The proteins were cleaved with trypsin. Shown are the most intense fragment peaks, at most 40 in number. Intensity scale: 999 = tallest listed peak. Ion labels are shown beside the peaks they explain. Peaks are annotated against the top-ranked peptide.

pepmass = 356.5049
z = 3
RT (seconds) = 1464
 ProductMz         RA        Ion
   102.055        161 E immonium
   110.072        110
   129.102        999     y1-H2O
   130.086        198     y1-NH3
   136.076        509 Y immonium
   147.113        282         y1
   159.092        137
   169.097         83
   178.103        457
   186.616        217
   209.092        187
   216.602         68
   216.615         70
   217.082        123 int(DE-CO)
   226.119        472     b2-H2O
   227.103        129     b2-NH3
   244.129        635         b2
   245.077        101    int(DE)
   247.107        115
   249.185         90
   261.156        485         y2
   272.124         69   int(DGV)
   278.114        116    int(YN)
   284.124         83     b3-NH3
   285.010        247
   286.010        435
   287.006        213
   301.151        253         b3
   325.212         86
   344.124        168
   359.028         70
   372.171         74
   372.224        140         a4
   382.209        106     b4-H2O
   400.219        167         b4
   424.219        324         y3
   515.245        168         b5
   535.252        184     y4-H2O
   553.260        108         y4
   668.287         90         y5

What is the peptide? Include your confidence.
* KDGVDEYNK | 99%

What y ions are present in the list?
y1, y2, y3, y4 and y5.

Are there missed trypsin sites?
Missed after K1; count 1.